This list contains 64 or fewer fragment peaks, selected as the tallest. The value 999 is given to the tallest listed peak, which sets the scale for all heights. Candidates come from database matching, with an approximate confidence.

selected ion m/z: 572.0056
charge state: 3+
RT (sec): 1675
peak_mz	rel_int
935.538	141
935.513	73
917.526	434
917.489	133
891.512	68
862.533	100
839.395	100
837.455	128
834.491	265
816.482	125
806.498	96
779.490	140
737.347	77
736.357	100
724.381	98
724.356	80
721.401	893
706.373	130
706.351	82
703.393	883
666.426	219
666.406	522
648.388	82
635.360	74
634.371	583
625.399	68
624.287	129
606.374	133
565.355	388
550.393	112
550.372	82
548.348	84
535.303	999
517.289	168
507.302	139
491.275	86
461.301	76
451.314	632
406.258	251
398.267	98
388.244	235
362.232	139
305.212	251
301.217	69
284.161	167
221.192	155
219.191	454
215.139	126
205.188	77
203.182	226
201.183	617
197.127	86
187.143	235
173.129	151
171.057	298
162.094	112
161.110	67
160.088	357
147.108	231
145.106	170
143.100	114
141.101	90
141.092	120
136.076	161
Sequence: [iTRAQ8plex]-TEVSLTLTNK[iTRAQ8plex]
Assignment confidence: 99%
Modifications: an iTRAQ 8-plex tag on the N-terminus and an iTRAQ 8-plex tag on K10 | Elemental formula: C61[13C]14H132N18[15N]2O24 | Monoisotopic mass: 1713.0134 Da | Error: -10.7 ppm | Share of listed intensity explained: 55% | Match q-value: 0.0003 | Protein's organism: Mus musculus | Precursor neutral mass: 1712.995 Da | Residues the ladder does not order: none
Labelled peaks:
mz,ion
451.314,y1 +K[iTRAQ8plex]
565.355,y2 +N
666.406,y3 +T
779.490,y4 +L
406.258,b1 +[iTRAQ8plex]-T
535.303,b2 +E
634.371,b3 +V
721.401,b4 +S
834.491,b5 +L
935.538,b6 +T
648.388,y3-18
862.533,y5-18
517.289,b2-18
703.393,b4-18
816.482,b5-18
917.526,b6-18
507.302,a2
606.374,a3
187.143,LT-28 internal
197.127,LT-18 internal
215.139,LT internal
305.212,intact tag

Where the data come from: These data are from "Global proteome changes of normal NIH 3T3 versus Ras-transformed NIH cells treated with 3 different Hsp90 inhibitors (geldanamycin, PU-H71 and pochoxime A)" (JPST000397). In terms of species, the sample is from Mus musculus. An isogenic pair of normal and Ras-transformed NIH-3T3 mouse fibroblasts was used to test how three chemically different Hsp90 inhibitors (geldanamycin, PU-H71, pochoxime A) change the proteome, and whether transformed cells are more sensitive. Cells were treated at IC25 doses or with DMSO for 24 h, and the eight conditions were multiplexed with iTRAQ 8-plex in three biological experiments, each fractionated before LC-MS/MS. Sample details: material: cultured fibroblast cells; time: 24 h treatment; medium: DMEM with 10% fetal bovine serum; mixed in run: normal NIH-3T3 and Ras-transformed NIH-3T3 cells treated with vehicle (DMSO), geldanamycin, PU-H71 or pochoxime A. Protease for the digest: trypsin. Acquisition instrument: TripleTOF 5600.